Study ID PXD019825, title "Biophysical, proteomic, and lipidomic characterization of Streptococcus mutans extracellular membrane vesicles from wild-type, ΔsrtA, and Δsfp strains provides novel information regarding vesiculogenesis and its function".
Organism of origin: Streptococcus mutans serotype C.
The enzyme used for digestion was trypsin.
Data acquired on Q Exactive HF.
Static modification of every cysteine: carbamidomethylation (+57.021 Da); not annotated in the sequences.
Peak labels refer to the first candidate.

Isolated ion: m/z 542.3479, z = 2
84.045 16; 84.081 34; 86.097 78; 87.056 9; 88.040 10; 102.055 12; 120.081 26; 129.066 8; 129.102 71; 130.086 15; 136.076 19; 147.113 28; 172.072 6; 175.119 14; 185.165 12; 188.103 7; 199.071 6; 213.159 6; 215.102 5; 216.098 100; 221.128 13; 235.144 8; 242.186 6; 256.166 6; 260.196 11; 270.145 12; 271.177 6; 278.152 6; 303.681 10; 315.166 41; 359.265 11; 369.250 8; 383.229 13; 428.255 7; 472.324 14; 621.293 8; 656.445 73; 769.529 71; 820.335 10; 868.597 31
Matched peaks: 86.097 [Imm-L/I], 87.056 [Imm-N], 175.119 [y1+], 185.165 [int. VL-CO], 188.103 [a2+], 199.071 [b2-NH3+], 213.159 [int. VL], 216.098 [b2+], 256.166 [int. IAA], 271.177 [y2-NH3+], 315.166 [b3+], 369.250 [int. LIAA], 428.255 [b4+], 472.324 [y4+], 656.445 [y6+], 769.529 [y7+], 868.597 [y8+]
Peptide call: TNVLIAAIIR
Confidence: 99%
Molecular formula: C49H90N14O13
Theoretical neutral mass: 1082.6812 Da
Precursor error: +0.1 ppm
Explained intensity: 58%
Taxon: Streptococcus mutans
Neutral mass: 1082.681 Da